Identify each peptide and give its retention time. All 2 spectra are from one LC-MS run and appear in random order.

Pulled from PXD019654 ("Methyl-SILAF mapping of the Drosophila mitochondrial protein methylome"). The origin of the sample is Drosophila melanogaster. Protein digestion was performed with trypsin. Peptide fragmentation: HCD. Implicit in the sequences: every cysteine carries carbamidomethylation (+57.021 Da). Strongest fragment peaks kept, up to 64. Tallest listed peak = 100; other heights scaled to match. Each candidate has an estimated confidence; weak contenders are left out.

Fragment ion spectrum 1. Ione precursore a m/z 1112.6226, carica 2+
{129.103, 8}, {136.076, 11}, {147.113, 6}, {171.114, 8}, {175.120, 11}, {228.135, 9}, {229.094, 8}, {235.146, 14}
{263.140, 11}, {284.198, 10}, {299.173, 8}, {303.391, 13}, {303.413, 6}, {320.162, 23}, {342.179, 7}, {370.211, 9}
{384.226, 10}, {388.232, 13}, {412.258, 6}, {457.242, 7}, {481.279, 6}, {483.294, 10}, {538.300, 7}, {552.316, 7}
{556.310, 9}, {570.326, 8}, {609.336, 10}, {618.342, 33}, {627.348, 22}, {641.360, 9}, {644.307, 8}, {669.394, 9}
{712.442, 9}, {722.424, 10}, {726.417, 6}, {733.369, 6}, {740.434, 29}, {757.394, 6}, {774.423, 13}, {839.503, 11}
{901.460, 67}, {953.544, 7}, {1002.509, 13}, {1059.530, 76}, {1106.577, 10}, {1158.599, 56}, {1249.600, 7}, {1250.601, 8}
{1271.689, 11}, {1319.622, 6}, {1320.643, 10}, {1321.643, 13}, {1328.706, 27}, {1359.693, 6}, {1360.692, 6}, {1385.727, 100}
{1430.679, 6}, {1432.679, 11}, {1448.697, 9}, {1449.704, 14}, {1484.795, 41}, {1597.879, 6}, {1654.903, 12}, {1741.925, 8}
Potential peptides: {"VALAGASGLVGGIVGTPADMVNVR": "strong"}
Assigned peaks:
- b2, 171.114
- y1, 175.120
- GGI internal, 228.135
- b3, 284.198
- y3, 388.232
- b5, 412.258
- b6, 483.294
- b7-H2O, 552.316
- b7, 570.326
- b8-H2O, 609.336
- y5, 618.342
- b8, 627.348
- a9, 712.442
- b9-H2O, 722.424
- y6, 733.369
- b9, 740.434
- b10, 839.503
- y8, 901.460
- b12, 953.544
- y9, 1002.509
- y10, 1059.530
- y11, 1158.599
- y12, 1271.689
- y13, 1328.706
- y14, 1385.727
- y15, 1484.795
- y16, 1597.879
- y17, 1654.903
- y18, 1741.925
tR = 132.8 min

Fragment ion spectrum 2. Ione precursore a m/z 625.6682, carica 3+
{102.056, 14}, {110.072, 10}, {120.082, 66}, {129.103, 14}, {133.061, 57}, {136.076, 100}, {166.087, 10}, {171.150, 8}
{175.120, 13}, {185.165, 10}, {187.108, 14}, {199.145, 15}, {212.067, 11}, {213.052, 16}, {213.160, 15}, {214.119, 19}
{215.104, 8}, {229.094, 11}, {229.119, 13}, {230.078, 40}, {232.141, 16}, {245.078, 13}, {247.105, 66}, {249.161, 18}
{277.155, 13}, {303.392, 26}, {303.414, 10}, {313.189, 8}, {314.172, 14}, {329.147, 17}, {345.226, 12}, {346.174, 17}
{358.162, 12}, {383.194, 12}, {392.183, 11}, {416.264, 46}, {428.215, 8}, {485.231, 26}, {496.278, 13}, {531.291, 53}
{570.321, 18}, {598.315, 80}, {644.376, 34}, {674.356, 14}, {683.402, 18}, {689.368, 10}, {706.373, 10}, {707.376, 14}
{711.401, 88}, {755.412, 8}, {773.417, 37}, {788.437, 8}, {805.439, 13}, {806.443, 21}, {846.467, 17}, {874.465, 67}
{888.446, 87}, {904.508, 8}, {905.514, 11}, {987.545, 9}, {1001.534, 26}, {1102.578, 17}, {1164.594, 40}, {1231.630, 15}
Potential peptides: {"RAPCIIYIDEIDAIGR": "very strong"}
Assigned peaks:
- imm E, 102.056
- imm Y, 136.076
- y1, 175.120
- ID internal, 229.119
- y2, 232.141
- DE internal, 245.078
- IY-CO internal, 249.161
- IY internal, 277.155
- y3, 345.226
- IDE internal, 358.162
- YID internal, 392.183
- y4, 416.264
- b4, 485.231
- y5, 531.291
- a5, 570.321
- b5, 598.315
- y6, 644.376
- a6, 683.402
- b6, 711.401
- y7-H2O, 755.412
- y7, 773.417
- a7, 846.467
- b7, 874.465
- y8, 888.446
- b8, 987.545
- y9, 1001.534
- b9, 1102.578
- y10, 1164.594
- b10, 1231.630
tR = 123.9 min